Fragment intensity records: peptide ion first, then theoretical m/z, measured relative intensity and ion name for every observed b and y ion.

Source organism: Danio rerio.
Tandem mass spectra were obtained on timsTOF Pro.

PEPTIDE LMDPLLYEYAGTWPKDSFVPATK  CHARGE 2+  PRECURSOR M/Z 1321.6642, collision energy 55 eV
1667.8428 → 121 <y15>;
1504.7794 → 101 <y14>;
1433.7423 → 63 <y13>;
1376.7208 → 28 <y12>;
1367.6552 → 51 <b12>;
1275.6732 → 68 <y11>;
1266.6075 → 28 <b11>;
1209.5861 → 152 <b10>;
1138.5490 → 23 <b9>;
1089.5939 → 101 <y10>;
975.4856 → 154 <b8>;
864.4462 → 28 <y8>;
846.4430 → 91 <b7>;
749.4192 → 170 <y7>;
683.3796 → 417 <b6>;
662.3872 → 126 <y6>;
570.2956 → 321 <b5>;
515.3188 → 159 <y5>;
457.2115 → 124 <b4>;
416.2504 → 999 <y4>;
360.1588 → 78 <b3>;
319.1976 → 109 <y3>;
248.1605 → 172 <y2>;
245.1318 → 61 <b2>

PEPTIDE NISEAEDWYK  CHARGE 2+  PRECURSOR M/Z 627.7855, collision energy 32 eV
1140.5208 → 55 <y9>;
1027.4368 → 999 <y8>;
940.4047 → 177 <y7>;
811.3621 → 182 <y6>;
740.3250 → 409 <y5>;
644.2886 → 207 <b6>;
611.2824 → 721 <y4>;
515.2460 → 166 <b5>;
496.2554 → 560 <y3>;
444.2089 → 166 <b4>;
315.1663 → 237 <b3>;
310.1761 → 242 <y2>;
228.1343 → 252 <b2>

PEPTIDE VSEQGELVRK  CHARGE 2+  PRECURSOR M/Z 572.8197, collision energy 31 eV
1045.5636 → 531 <y9>;
998.5266 → 93 <b9>;
958.5316 → 197 <y8>;
842.4254 → 137 <b8>;
829.4890 → 256 <y7>;
743.3570 → 189 <b7>;
701.4304 → 999 <y6>;
644.4090 → 323 <y5>;
630.2729 → 219 <b6>;
515.3664 → 505 <y4>;
501.2303 → 137 <b5>;
444.2089 → 204 <b4>;
402.2823 → 679 <y3>;
316.1503 → 97 <b3>;
303.2139 → 390 <y2>

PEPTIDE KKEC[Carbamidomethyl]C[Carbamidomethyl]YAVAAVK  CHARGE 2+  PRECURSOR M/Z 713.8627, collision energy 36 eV
1298.6232 → 347 <y11>;
1280.6125 → 198 <b11>;
1170.5282 → 83 <y10>;
1110.5071 → 272 <b9>;
1041.4856 → 305 <y9>;
1039.4700 → 91 <b8>;
940.4016 → 371 <b7>;
869.3644 → 157 <b6>;
721.4243 → 388 <y7>;
706.3011 → 182 <b5>;
558.3610 → 223 <y6>;
546.2704 → 116 <b4>;
487.3239 → 264 <y5>;
388.2554 → 999 <y4>;
386.2398 → 99 <b3>;
317.2183 → 429 <y3>;
246.1812 → 157 <y2>

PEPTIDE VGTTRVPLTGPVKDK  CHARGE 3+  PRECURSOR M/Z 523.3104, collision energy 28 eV
1178.6892 → 15 <b12>;
1079.6207 → 42 <b11>;
1053.6302 → 26 <y10>;
982.5680 → 25 <b10>;
954.5619 → 37 <y9>;
925.5466 → 34 <b9>;
857.5091 → 26 <y8>;
824.4988 → 20 <b8>;
744.4250 → 85 <y7>;
734.9277 → 999 <y14^2>;
711.4148 → 23 <b7>;
711.4092 → 16 <b14^2>;
706.4170 → 101 <y13^2>;
655.8932 → 141 <y12^2>;
653.8957 → 61 <b13^2>;
643.3774 → 300 <y6>;
614.3621 → 270 <b6>;
605.3693 → 50 <y11^2>;
586.3559 → 85 <y5>;
540.3140 → 33 <b11^2>;
515.2936 → 145 <b5>;
491.7876 → 20 <b10^2>;
489.3031 → 51 <y4>;
477.7846 → 56 <y9^2>;
463.2769 → 38 <b9^2>;
429.2582 → 49 <y8^2>;
412.7531 → 24 <b8^2>;
390.2347 → 278 <y3>;
372.7162 → 89 <y7^2>;
359.1925 → 41 <b4>;
356.2110 → 101 <b7^2>;
322.1923 → 102 <y6^2>;
307.6847 → 83 <b6^2>;
293.6816 → 125 <y5^2>;
262.1397 → 168 <y2>;
258.1505 → 45 <b5^2>;
258.1448 → 34 <b3>;
245.1552 → 38 <y4^2>

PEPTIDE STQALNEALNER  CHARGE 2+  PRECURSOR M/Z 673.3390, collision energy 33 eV
1157.5909 → 244 <y10>;
1029.5323 → 609 <y9>;
958.4952 → 999 <y8>;
845.4112 → 999 <y7>;
815.3893 → 451 <b8>;
744.3522 → 707 <b7>;
731.3682 → 426 <y6>;
615.3097 → 950 <b6>;
602.3256 → 731 <y5>;
531.2885 → 500 <y4>;
501.2668 → 524 <b5>;
418.2045 → 755 <y3>;
388.1827 → 999 <b4>;
317.1456 → 256 <b3>;
304.1616 → 609 <y2>

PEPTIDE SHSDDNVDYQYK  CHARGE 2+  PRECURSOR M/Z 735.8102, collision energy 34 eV
1246.5222 → 243 <y10>;
1044.4633 → 122 <y8>;
1033.3857 → 135 <b9>;
870.3224 → 135 <b8>;
755.2955 → 554 <b7>;
716.3250 → 270 <y5>;
656.2271 → 432 <b6>;
601.2980 → 135 <y4>;
542.1841 → 999 <b5>;
438.2347 → 364 <y3>;
427.1572 → 500 <b4>;
312.1302 → 756 <b3>;
310.1761 → 742 <y2>;
225.0982 → 729 <b2>

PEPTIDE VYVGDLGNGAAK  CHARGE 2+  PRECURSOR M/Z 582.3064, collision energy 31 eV
901.4738 → 830 <y10>;
818.4043 → 999 <b8>;
802.4053 → 493 <y9>;
745.3839 → 169 <y8>;
647.3399 → 363 <b6>;
630.3569 → 260 <y7>;
517.2729 → 597 <y6>;
460.2514 → 765 <y5>;
419.2289 → 532 <b4>;
362.2074 → 519 <b3>;
346.2085 → 597 <y4>;
289.1870 → 428 <y3>;
263.1390 → 584 <b2>

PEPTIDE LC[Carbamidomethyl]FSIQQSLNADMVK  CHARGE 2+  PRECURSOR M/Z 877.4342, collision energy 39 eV
1480.7465 → 87 <y13>;
1333.6780 → 262 <y12>;
1246.6460 → 184 <y11>;
1133.5619 → 630 <y10>;
1005.5034 → 223 <y9>;
964.4557 → 97 <b8>;
877.4448 → 999 <y8>;
877.4236 → 757 <b7>;
790.4128 → 572 <y7>;
749.3651 → 388 <b6>;
677.3287 → 582 <y6>;
621.3065 → 456 <b5>;
563.2858 → 524 <y5>;
508.2224 → 504 <b4>;
492.2487 → 87 <y4>;
421.1904 → 543 <b3>;
377.2217 → 87 <y3>;
274.1220 → 543 <b2>

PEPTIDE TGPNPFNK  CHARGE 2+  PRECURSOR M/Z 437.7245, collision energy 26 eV
773.3940 → 195 <y7>;
716.3726 → 168 <y6>;
619.3198 → 276 <y5>;
614.2933 → 153 <b6>;
505.2769 → 999 <y4>;
467.2249 → 226 <b5>;
408.2242 → 218 <y3>;
370.1721 → 149 <b4>;
261.1557 → 543 <y2>

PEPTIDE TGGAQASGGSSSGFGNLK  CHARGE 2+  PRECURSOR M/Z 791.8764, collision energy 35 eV
1323.5560 → 93 <b16>;
1296.6179 → 187 <y14>;
1209.5131 → 84 <b15>;
1168.5593 → 486 <y13>;
1097.5222 → 458 <y12>;
1010.4902 → 523 <y11>;
1005.4232 → 177 <b13>;
953.4687 → 336 <y10>;
948.4017 → 131 <b12>;
896.4472 → 560 <y9>;
861.3697 → 252 <b11>;
809.4152 → 392 <y8>;
774.3376 → 84 <b10>;
722.3832 → 336 <y7>;
687.3057 → 261 <b9>;
635.3511 → 411 <y6>;
630.2842 → 952 <b8>;
578.3297 → 364 <y5>;
573.2627 → 588 <b7>;
486.2307 → 971 <b6>;
431.2613 → 243 <y4>;
415.1936 → 999 <b5>;
374.2398 → 327 <y3>;
287.1350 → 373 <b4>;
260.1969 → 345 <y2>;
216.0979 → 420 <b3>